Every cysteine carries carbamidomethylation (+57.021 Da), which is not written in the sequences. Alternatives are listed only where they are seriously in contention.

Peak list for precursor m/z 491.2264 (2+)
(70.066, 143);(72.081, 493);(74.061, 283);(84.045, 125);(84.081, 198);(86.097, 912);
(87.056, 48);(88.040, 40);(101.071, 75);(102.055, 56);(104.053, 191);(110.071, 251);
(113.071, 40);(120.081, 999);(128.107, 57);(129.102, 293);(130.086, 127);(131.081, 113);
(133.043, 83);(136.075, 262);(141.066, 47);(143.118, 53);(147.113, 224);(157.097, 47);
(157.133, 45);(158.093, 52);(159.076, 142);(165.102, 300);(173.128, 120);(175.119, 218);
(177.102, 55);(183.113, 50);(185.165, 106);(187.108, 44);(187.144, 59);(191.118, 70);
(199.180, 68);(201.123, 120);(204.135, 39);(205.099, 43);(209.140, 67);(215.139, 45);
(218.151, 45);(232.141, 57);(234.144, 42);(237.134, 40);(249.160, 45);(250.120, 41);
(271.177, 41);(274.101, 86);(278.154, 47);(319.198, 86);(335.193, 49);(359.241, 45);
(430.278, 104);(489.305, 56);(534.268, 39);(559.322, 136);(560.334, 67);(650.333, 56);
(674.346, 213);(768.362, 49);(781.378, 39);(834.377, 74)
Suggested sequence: FCDEAAIR (confidence 99%)
Mass error: -0.3 ppm; Intensity explained: 38%; Residues the ladder does not order: A6-I7
Explained peaks:
(70.066, 143) [?];(72.081, 493) [?];(74.061, 283) [?];(84.045, 125) [immonium E-H2O];(84.081, 198) [?];(86.097, 912) [immonium L/I];
(87.056, 48) [?];(88.040, 40) [immonium D];(101.071, 75) [?];(102.055, 56) [immonium E];(104.053, 191) [?];(110.071, 251) [?];
(113.071, 40) [?];(120.081, 999) [immonium F];(128.107, 57) [?];(129.102, 293) [?];(130.086, 127) [?];(131.081, 113) [?];
(133.043, 83) [immonium C(cam)];(136.075, 262) [?];(141.066, 47) [?];(143.118, 53) [?];(147.113, 224) [?];(157.097, 47) [?];
(157.133, 45) [?];(158.093, 52) [y1-NH3];(159.076, 142) [?];(165.102, 300) [?];(173.128, 120) [?];(175.119, 218) [y1];
(177.102, 55) [?];(183.113, 50) [?];(185.165, 106) [?];(187.108, 44) [?];(187.144, 59) [?];(191.118, 70) [?];
(199.180, 68) [?];(201.123, 120) [?];(204.135, 39) [?];(205.099, 43) [?];(209.140, 67) [?];(215.139, 45) [?];
(218.151, 45) [?];(232.141, 57) [?];(234.144, 42) [?];(237.134, 40) [?];(249.160, 45) [?];(250.120, 41) [?];
(271.177, 41) [y2-NH3];(274.101, 86) [?];(278.154, 47) [?];(319.198, 86) [?];(335.193, 49) [?];(359.241, 45) [y3];
(430.278, 104) [y4];(489.305, 56) [?];(534.268, 39) [?];(559.322, 136) [y5];(560.334, 67) [?];(650.333, 56) [?];
(674.346, 213) [y6];(768.362, 49) [?];(781.378, 39) [?];(834.377, 74) [y7]

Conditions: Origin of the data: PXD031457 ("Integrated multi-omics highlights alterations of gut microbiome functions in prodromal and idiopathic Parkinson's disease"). Conditions of this sample: organism: human gut metagenome; material: feces. Proteolytic enzyme: trypsin. MS used: Q Exactive HF.